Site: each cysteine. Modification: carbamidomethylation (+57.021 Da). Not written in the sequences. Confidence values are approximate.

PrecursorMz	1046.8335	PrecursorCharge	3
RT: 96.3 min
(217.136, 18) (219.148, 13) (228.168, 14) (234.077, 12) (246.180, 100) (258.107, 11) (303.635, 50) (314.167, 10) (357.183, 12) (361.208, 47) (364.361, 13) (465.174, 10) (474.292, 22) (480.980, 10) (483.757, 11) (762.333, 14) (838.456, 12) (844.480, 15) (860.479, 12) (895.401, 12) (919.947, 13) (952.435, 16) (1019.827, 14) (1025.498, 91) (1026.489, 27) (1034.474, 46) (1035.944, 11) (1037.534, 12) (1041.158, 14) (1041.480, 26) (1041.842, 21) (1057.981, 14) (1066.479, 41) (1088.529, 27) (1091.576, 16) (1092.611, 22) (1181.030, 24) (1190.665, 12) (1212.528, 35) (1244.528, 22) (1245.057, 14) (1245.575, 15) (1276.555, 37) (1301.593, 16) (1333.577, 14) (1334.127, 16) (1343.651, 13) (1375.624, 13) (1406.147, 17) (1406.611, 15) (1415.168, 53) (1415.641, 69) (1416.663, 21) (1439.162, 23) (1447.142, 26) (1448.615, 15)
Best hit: EREMAEIRDQM[Oxidation]QQQLNDYEQLLDVK - 0.55 or EREM[Oxidation]AEIRDQMQQQLNDYEQLLDVK - 0.35
From protein: Lamin-B1 (LMNB1, P20700)
Taxon: Homo sapiens
Peak identities, assuming the first:
(217.136, 18)[unknown] (219.148, 13)[unknown] (228.168, 14)[unknown] (234.077, 12)[unknown] (246.180, 100)[y2] (258.107, 11)[unknown] (303.635, 50)[unknown] (314.167, 10)[unknown] (357.183, 12)[unknown] (361.208, 47)[y3] (364.361, 13)[unknown] (465.174, 10)[unknown] (474.292, 22)[y4] (480.980, 10)[unknown] (483.757, 11)[unknown] (762.333, 14)[unknown] (838.456, 12)[unknown] (844.480, 15)[y7] (860.479, 12)[unknown] (895.401, 12)[b14++] (919.947, 13)[unknown] (952.435, 16)[unknown] (1019.827, 14)[unknown] (1025.498, 91)[precursor-CH4SO+++] (1026.489, 27)[unknown] (1034.474, 46)[unknown] (1035.944, 11)[unknown] (1037.534, 12)[unknown] (1041.158, 14)[precursor-NH3+++] (1041.480, 26)[unknown] (1041.842, 21)[unknown] (1057.981, 14)[unknown] (1066.479, 41)[b17++] (1088.529, 27)[unknown] (1091.576, 16)[unknown] (1092.611, 22)[unknown] (1181.030, 24)[unknown] (1190.665, 12)[unknown] (1212.528, 35)[b19++] (1244.528, 22)[unknown] (1245.057, 14)[unknown] (1245.575, 15)[unknown] (1276.555, 37)[b20++] (1301.593, 16)[unknown] (1333.577, 14)[unknown] (1334.127, 16)[unknown] (1343.651, 13)[unknown] (1375.624, 13)[unknown] (1406.147, 17)[unknown] (1406.611, 15)[unknown] (1415.168, 53)[unknown] (1415.641, 69)[unknown] (1416.663, 21)[unknown] (1439.162, 23)[unknown] (1447.142, 26)[unknown] (1448.615, 15)[unknown]

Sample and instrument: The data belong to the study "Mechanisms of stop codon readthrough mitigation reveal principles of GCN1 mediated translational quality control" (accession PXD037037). The study covers Caenorhabditis elegans and Homo sapiens. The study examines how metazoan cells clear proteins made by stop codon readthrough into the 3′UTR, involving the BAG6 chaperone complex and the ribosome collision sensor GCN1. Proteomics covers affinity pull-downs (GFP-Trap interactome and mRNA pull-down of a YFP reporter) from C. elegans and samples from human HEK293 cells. Enzymatic digestion was performed using trypsin. How were the spectra acquired? On Q Exactive HF, using HCD.